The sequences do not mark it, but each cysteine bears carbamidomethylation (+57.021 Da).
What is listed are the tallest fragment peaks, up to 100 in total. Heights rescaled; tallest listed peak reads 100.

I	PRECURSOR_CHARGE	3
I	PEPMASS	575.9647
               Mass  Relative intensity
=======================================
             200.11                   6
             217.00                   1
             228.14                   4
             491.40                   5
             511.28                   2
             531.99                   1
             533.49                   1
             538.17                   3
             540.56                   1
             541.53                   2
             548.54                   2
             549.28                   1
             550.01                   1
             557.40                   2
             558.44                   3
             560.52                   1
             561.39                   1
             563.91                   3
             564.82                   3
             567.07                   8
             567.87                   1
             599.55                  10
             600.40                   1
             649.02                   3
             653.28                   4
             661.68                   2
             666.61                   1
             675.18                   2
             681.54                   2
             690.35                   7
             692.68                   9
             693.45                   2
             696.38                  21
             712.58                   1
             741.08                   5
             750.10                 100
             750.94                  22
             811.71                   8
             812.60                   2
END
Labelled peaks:
491.40,y8 2+
599.55,y10 2+ +TD
649.02,y11 2+ +V
692.68,y12 2+ +S
750.10,y13 2+ +D
538.17,y14 3+ +I
228.14,b2 +NI
741.08,y13-H2O 2+
200.11,a2
Peptide candidates:
1) NIDSVTDLPVDPERR [high]
Mods: none | Formula: C72H120N22O27 | Theoretical neutral mass: 1724.8693 Da | Explained intensity: 57% | Backbone bonds with an ion: 6 of 14 | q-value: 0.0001 | Order not shown by the fragments: T6-D7, L8-R15

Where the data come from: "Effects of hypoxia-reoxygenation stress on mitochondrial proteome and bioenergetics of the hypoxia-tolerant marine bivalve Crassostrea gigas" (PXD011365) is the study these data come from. Material from Magallana gigas was analysed. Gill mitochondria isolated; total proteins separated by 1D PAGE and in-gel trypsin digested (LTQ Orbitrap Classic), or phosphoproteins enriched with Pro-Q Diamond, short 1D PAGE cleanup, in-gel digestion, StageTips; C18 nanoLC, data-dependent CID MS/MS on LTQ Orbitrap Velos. The sample: material: gill mitochondria; extract: phosphoprotein-enriched mitochondrial proteins. Cleaved with trypsin. Fragment m/z values are accurate only to about 0.5.